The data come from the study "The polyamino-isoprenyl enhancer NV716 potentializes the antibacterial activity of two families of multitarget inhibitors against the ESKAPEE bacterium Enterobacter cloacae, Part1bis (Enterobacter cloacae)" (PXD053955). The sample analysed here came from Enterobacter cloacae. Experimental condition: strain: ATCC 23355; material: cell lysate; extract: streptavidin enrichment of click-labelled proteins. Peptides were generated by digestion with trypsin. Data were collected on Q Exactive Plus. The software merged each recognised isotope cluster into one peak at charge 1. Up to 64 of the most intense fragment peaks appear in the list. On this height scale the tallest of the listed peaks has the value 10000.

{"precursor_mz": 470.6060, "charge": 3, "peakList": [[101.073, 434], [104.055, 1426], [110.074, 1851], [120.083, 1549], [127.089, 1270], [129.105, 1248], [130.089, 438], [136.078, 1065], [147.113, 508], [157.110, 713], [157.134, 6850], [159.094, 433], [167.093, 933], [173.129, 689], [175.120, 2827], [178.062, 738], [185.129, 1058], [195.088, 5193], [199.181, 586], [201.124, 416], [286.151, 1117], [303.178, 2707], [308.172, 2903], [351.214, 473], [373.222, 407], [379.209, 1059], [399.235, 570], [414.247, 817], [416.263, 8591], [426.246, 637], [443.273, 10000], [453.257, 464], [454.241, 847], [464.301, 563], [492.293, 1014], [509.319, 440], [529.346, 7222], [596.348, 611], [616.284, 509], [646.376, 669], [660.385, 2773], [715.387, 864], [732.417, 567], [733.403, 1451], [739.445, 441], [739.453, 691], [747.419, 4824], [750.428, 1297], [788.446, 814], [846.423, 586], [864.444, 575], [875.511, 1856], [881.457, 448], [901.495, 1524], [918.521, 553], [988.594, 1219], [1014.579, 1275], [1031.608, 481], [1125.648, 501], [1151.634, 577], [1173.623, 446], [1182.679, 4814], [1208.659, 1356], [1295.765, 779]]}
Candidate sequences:
1. AIGHIK[+43.0058]SMLLQR, 0.90
Molecular formula: C61H108N20O16S; Mass error: -0.8 ppm; Explained intensity: 63%; Bond coverage: 9 of 11; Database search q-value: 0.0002; Protein: Succinate dehydrogenase iron-sulfur subunit (sdhB, A0A7H8UKA4); Observed mass: 1408.796 Da; Stretches of unproven order: A1-I2, G3-H4
Annotation: 104.06 = Imm-M; 110.07 = Imm-H; 157.11 = y1-H2O; 157.13 = a2; 167.09 = GH-CO internal; 175.12 = y1; 185.13 = b2; 195.09 = GH internal; 286.15 = y2-NH3; 303.18 = y2; 308.17 = IGH internal; 351.21 = a4; 379.21 = b4; 399.24 = y3-NH3; 416.26 = y3; 464.30 = a5; 492.29 = b5; 529.35 = y4; 660.39 = y5; 732.42 = b7-H2O; 733.40 = b7-NH3; 747.42 = y6; 750.43 = b7; 864.44 = b8-NH3; 901.50 = y7-NH3; 918.52 = y7; 1014.58 = y8-NH3; 1031.61 = y8; 1151.63 = y9-NH3; 1208.66 = y10-NH3